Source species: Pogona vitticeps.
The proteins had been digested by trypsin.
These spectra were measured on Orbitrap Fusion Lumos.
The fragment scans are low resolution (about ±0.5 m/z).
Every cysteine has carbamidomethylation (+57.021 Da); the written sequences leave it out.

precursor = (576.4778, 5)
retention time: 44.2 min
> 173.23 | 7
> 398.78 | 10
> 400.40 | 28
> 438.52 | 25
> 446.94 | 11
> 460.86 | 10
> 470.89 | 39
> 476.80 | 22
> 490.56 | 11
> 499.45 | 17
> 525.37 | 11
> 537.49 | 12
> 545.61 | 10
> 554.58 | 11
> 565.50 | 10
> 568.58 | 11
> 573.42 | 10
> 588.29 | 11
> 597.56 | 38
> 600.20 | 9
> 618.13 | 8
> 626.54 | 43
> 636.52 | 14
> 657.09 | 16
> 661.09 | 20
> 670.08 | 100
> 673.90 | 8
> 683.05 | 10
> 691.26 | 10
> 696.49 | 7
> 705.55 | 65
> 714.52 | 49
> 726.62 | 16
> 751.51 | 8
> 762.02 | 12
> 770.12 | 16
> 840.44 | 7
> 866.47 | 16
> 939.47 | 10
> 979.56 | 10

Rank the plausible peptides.
HGGM(ox)RDLHESGFSLSGSQIDDHVPKR (95%)

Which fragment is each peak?
400.40 = y3 | 499.45 = y4 | 636.52 = y5 | 751.51 = y6 | 866.47 = y7 | 979.56 = y8 | 490.56 = y8 2+ | 554.58 = y9 2+ | 626.54 = y11 2+ | 670.08 = y12 2+ | 726.62 = y13 2+ | 770.12 = y14 2+ | 460.86 = b8 2+ | 525.37 = b9 2+ | 597.56 = b11 2+ | 714.52 = b13 2+ | 476.80 = b13 3+ | 705.55 = b13-H2O 2+

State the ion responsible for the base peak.
m/z 670.08 is identified as y12 2+, representing the last 12 residues (SGSQIDDHVPKR), charge 2+.

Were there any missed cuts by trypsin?
missed=2; after R5 and K25.